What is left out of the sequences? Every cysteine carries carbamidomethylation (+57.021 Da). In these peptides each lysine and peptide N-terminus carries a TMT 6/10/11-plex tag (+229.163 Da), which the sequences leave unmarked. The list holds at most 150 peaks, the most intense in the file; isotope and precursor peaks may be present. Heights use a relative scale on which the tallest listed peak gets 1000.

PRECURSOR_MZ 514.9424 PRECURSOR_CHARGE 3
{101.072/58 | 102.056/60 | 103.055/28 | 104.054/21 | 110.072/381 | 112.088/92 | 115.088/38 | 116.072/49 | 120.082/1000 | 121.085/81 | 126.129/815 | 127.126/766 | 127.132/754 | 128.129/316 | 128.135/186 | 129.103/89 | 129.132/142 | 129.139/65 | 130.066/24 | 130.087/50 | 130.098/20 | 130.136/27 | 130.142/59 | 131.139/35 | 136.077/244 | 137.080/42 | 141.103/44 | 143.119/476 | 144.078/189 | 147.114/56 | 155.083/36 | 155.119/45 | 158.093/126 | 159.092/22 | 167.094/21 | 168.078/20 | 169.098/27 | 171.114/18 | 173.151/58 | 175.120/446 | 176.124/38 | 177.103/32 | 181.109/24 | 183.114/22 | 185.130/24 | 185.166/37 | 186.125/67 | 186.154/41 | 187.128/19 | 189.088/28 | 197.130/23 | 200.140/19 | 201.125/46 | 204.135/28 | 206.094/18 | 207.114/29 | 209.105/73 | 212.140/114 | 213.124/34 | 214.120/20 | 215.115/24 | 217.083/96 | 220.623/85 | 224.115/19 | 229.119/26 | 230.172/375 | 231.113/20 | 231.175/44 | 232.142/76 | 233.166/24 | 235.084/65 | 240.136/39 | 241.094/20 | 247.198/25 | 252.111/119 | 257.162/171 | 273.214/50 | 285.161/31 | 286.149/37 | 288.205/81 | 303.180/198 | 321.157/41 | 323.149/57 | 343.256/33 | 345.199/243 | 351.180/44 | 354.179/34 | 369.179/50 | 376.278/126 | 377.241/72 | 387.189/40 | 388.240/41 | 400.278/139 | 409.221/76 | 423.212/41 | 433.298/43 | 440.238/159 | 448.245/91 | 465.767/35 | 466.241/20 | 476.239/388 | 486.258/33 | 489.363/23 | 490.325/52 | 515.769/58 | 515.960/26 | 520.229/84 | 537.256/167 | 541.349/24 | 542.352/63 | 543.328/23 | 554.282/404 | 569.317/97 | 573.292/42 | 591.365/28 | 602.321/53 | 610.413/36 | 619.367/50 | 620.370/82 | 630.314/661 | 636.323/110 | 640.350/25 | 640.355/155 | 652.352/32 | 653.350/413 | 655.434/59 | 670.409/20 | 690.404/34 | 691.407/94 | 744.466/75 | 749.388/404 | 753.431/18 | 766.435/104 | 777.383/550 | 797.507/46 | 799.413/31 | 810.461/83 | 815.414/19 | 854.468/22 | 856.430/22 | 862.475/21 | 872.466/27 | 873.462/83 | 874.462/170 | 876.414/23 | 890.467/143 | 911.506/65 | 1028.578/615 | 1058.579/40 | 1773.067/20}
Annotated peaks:
175.120	y1+
232.142	y2+
303.180	y3+
440.238	y4+
220.623	y4++
554.282	y5+
653.350	y6+
766.435	y7+
345.199	b1+
476.239	b2+
573.292	b3+
630.314	b4+
777.383	b5+
890.467	b6+
158.093	y1-NH3+
215.115	y2-NH3+
286.149	y3-NH3+
423.212	y4-NH3+
537.256	y5-NH3+
636.323	y6-NH3+
448.245	a2+
602.321	a4+
749.388	a5+
862.475	a6+
155.083	internal PG
181.109	internal HA-CO
186.125	internal VN-CO
209.105	internal HA
214.120	internal VN
224.115	internal NH-CO
252.111	internal NH
323.149	internal NHA
351.180	internal VNH
104.054	imm. M
110.072	imm. H
112.088	imm. R-NH3
120.082	imm. F
230.172	tag ion
126.129	reporter
127.126	reporter
127.132	reporter
128.129	reporter
128.135	reporter
129.132	reporter
129.139	reporter
130.136	reporter
130.142	reporter
131.139	reporter
121.085	imm. F isotope
176.124	y1+ isotope
187.128	internal VN-CO isotope
231.175	tag ion isotope
Match: DMPGFIVNHAGR
Match confidence: 99%
Not ruled out: none
Modified residues: only the fixed ones | Backbone bonds with an ion: 11 of 11 | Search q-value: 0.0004 | Protein match: 3-hydroxyacyl-CoA dehydrogenase (paaH2, Q0KCM8) | Residues: 186-197 | Neutral mass: 1541.805 Da | Order not shown by the fragments: none

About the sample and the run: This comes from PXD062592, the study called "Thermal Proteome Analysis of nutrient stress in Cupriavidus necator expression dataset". Biological source: Cupriavidus necator H16. Sample details: strain: H16; material: cells. Digestion: trypsin. Data acquired on Q Exactive. Where isotope peaks gave a fragment's charge, it was converted to its singly charged m/z.